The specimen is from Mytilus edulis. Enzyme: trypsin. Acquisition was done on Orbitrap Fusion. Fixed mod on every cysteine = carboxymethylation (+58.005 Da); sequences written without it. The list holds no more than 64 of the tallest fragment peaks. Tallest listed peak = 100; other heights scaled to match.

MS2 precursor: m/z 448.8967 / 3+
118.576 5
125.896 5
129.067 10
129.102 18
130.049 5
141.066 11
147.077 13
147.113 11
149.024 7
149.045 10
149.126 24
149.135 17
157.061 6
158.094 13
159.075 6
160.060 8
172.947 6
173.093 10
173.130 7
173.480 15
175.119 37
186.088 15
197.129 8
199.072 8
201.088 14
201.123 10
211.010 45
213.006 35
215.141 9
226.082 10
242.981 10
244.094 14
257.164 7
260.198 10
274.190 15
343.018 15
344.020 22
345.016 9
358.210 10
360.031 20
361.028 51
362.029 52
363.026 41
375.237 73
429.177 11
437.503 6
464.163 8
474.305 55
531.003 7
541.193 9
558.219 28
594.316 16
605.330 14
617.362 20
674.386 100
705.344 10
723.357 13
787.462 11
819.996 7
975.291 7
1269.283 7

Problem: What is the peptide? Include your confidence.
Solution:
1) NAENELGE(+14.02)VTVR	90%

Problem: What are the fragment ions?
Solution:
mz,ion
158.094,a2
175.119,y1
186.088,b2
257.164,y2-NH3
274.190,y2
358.210,y3-NH3
375.237,y3
429.177,b4
474.305,y4
541.193,b5-NH3
558.219,b5
617.362,y5
674.386,y6
787.462,y7

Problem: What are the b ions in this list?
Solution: b2, b4 and b5.

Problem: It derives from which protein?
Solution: Paramyosin (MEDL_24660, A0A8S3RM96), residues 628 to 639.

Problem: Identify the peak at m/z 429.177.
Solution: That's b4 at m/z 429.177, in other words the first 4 residues (NAEN), charge 1+.

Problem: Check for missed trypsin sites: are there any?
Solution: No missed sites.